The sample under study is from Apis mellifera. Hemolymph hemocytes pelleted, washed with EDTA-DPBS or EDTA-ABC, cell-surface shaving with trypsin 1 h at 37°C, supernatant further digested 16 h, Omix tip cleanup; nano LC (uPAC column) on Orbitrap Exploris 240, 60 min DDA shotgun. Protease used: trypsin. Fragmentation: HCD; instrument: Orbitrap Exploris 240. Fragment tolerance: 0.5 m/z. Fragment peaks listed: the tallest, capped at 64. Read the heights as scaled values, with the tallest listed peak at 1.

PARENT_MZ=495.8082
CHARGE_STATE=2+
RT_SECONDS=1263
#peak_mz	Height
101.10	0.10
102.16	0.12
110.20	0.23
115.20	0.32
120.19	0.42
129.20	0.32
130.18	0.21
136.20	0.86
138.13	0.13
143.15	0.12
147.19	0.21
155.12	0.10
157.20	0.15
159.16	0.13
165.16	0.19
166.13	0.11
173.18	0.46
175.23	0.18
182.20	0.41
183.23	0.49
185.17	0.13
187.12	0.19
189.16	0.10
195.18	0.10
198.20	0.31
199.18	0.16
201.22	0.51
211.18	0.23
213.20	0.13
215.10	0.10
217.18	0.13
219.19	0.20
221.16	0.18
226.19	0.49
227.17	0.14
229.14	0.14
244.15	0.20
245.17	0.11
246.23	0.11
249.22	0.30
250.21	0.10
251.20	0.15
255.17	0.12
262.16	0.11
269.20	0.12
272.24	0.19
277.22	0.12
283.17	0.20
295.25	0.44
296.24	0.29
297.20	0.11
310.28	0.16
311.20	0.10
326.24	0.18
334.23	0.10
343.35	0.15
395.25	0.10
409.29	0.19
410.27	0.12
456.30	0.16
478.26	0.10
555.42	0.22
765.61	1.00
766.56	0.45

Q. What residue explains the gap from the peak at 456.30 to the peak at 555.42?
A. Peak-to-peak difference 99.12; matches valine (V), residue mass 99.07.

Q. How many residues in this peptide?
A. Residues: 9.

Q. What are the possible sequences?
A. PQPIVLAPR, probability 99%

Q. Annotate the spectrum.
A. 765.61 [y7], 226.19 [b2], 766.56 [y7 13C], 295.25 [a3], 198.20 [a2], 555.42 [y5], 272.24 [y2], 175.23 [y1], 456.30 [y4], 157.20 [y1-H2O], 343.35 [y3], 255.17 [y2-NH3]

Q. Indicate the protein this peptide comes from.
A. Coatomer subunit beta (LOC725057, A0A7M7MM85), residues 771 to 779.